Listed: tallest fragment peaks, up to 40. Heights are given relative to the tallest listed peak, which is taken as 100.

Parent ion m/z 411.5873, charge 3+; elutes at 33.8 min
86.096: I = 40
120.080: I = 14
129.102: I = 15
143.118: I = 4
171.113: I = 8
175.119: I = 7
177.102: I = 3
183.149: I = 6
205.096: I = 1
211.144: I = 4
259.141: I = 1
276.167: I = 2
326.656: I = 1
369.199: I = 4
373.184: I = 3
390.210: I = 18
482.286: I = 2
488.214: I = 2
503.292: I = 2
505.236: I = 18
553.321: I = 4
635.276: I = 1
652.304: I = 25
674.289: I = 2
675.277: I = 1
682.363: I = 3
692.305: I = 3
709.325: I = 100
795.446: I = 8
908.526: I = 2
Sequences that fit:
  VKPLLEALGHR - 0.99
Calculated monoisotopic mass: 1231.7401 Da
Precursor mass error: -0.0 ppm
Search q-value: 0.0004
Observed mass: 1231.740 Da
Peak assignments:
  86.096 immonium L/I
  175.119 y1
  211.144 b2-NH3
  369.199 y3
  482.286 y4
  503.292 y9++
  553.321 y5
  682.363 y6
  795.446 y7
  908.526 y8

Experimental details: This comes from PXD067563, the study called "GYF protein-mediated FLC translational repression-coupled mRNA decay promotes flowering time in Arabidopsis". This sample is of Arabidopsis thaliana origin. The sample: material: seedlings; time: 1 week old; genotype: wild type; treatment: GFP-Trap pull-down; extract: GFP-Trap immunoprecipitate, on-bead digest. Protease: trypsin. The instrument in this experiment was Orbitrap Eclipse; ions were fragmented by HCD.